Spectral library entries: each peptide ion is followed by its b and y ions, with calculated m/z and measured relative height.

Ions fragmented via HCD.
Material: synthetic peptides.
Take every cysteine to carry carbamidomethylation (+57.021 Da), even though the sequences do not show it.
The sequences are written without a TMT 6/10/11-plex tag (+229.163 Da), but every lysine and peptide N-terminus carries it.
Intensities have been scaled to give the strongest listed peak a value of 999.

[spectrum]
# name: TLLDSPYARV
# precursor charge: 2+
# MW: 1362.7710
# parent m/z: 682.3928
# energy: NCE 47
              Peak                m/z Relative intensity         annotation
---------------------------------------------------------------------------
                 1           118.0863                 10                 y1
                 2           274.1874                120                 y2
                 3           331.2179                879                 b1
                 4           345.2245                 90                 y3
                 5           444.3019                709                 b2
                 6           508.2878                 30                 y4
                 7           557.3860                310                 b3
                 8           605.3406                130                 y5
                 9           672.4130                999                 b4
                10           692.3726                599                 y6
                11           759.4450                450                 b5
                12           807.3995                 40                 y7
                13           856.4977                 20                 b6
                14           920.4836                 20                 y8
                15          1019.5611                 20                 b7
                16          1033.5676                 20                 y9

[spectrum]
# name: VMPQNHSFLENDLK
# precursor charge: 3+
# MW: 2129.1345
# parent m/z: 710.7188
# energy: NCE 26
              Peak                m/z Relative intensity         annotation
---------------------------------------------------------------------------
                 1           329.2386                 95                 b1
                 2           376.2757                285                 y1
                 3           460.2791                143                 b2
                 4           468.7498                476              b6 2+
                 5           489.3598                428                 y2
                 6           512.2658                999              b7 2+
                 7           585.8000                571              b8 2+
                 8           604.3867                238                 y3
                 9           642.3420                619              b9 2+
                10           666.3615                143              y9 2+
                11           685.3904                143                 b4
                12           706.8633                523             b10 2+
                13           718.4297                523                 y4
                14           723.3829                 48             y10 2+
                15           763.8848                143             b11 2+
                16           799.4333                380                 b5
                17           821.3983                380             b12 2+
                18           835.9386                 95             y12 2+
                19           847.4723                619                 y5
                20           877.9403                 95             b13 2+
                21           901.4589                 48             y13 2+
                22           936.4923                 95                 b6
                23           960.5563                380                 y6
                24          1107.6248                333                 y7
                25          1194.6567                238                 y8

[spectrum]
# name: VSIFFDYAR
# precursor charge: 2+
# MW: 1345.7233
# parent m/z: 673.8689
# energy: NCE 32
              Peak                m/z Relative intensity         annotation
---------------------------------------------------------------------------
                 1           175.1190                350                 y1
                 2           246.1561                 30                 y2
                 3           329.2386                320                 b1
                 4           409.2194                999                 y3
                 5           416.2707                160                 b2
                 6           509.7533                 20              y8 2+
                 7           524.2463                 20                 y4
                 8           529.3547                210                 b3
                 9           671.3148                 40                 y5
                10           676.4232                230                 b4
                11           818.3832                110                 y6
                12           823.4915                 90                 b5
                13           931.4672                 60                 y7
                14           938.5185                879                 b6
                15          1018.4993                380                 y8
                16          1101.5818                120                 b7
                17          1172.6189                100                 b8

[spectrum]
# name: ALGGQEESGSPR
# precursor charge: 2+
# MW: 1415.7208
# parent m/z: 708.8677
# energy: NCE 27
              Peak                m/z Relative intensity         annotation
---------------------------------------------------------------------------
                 1           175.1190                154                 y1
                 2           272.1717                307                 y2
                 3           301.2073                768                 b1
                 4           359.2037                 77                 y3
                 5           414.2914                692                 b2
                 6           416.2252                 77                 y4
                 7           471.3128                154                 b3
                 8           503.2572                999                 y5
                 9           632.2998                384                 y6
                10           656.3929                154                 b5
                11           785.4355                307                 b6
                12           914.4781                692                 b7
                13           946.4225                154                 y9
                14          1001.5101                 77                 b8
                15          1003.4439                461                y10
                16          1116.5280                461                y11
                17          1145.5636                384                b10

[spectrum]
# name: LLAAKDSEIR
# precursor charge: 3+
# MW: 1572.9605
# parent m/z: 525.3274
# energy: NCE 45
              Peak                m/z Relative intensity         annotation
---------------------------------------------------------------------------
                 1           175.1190                729                 y1
                 2           288.2030                999                 y2
                 3           343.2543                420                 b1
                 4           417.2456                 20                 y3
                 5           456.3383                290                 b2
                 6           478.3389                120              b5 2+
                 7           504.2776                589                 y4
                 8           524.3034                 30              y7 2+
                 9           527.3754                240                 b3
                10           535.8524                420              b6 2+
                11           559.8220                 60              y8 2+
                12           579.3683                180              b7 2+
                13           598.4125                120                 b4
                14           616.3640                130              y9 2+
                15           619.3046                 80                 y5
                16           643.8896                260              b8 2+
                17           700.4317                 60              b9 2+
                18          1047.5996                 20                 y7
                19          1118.6367                 30                 y8

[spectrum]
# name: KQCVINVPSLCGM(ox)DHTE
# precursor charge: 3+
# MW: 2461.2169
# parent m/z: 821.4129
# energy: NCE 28
              Peak                m/z Relative intensity         annotation
---------------------------------------------------------------------------
                 1           148.0604                 20                 y1
                 2           249.1081                 30                 y2
                 3           294.2177                 20              b1 2+
                 4           386.1670                 80                 y3
                 5           438.2623                 90              b3 2+
                 6           487.7965                190              b4 2+
                 7           501.1940                 30                 y4
                 8           544.3386                250              b5 2+
                 9           581.7288                110             y10 2+
                10           601.3600                809              b6 2+
                11           650.8942                999              b7 2+
                12           705.2509                 30                 y6
                13           742.9366                 70              b9 2+
                14           799.4786                 80             b10 2+
                15           865.2815                 20                 y7
                16           879.4940                 30             b11 2+
                17           974.5858                 20                 b4
                18           981.5224                 20             b13 2+
                19          1039.0359                 50             b14 2+
                20          1162.4503                200                y10
                21          1201.7128                 50                 b6
                22          1261.5188                 20                y11
                23          1300.7811                 50                 b7
                24          1375.5616                 10                y12

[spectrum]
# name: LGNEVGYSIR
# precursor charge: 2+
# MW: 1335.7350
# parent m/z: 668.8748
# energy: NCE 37
              Peak                m/z Relative intensity         annotation
---------------------------------------------------------------------------
                 1           175.1190                999                 y1
                 2           288.2030                 90                 y2
                 3           343.2543                350                 b1
                 4           375.2350                 70                 y3
                 5           400.2757                130                 b2
                 6           514.3187                220                 b3
                 7           538.2984                 40                 y4
                 8           595.3198                190                 y5
                 9           643.3613                779                 b4
                10           694.3882                450                 y6
                11           742.4297                330                 b5
                12           799.4511                789                 b6
                13           823.4308                110                 y7
                14           937.4738                130                 y8
                15           962.5145                350                 b7
                16           994.4952                739                 y9
                17          1049.5465                360                 b8

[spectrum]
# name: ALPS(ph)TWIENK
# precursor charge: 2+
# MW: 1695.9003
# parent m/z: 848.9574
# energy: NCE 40
              Peak                m/z Relative intensity         annotation
---------------------------------------------------------------------------
                 1           301.2073                999                 b1
                 2           376.2757                200                 y1
                 3           414.2914                619                 b2
                 4           490.3187                220                 y2
                 5           511.3441                 10                 b3
                 6           619.3613                210                 y3
                 7           732.4453                120                 y4
                 8           918.5247                 50                 y5
                 9          1019.5723                 30                 y6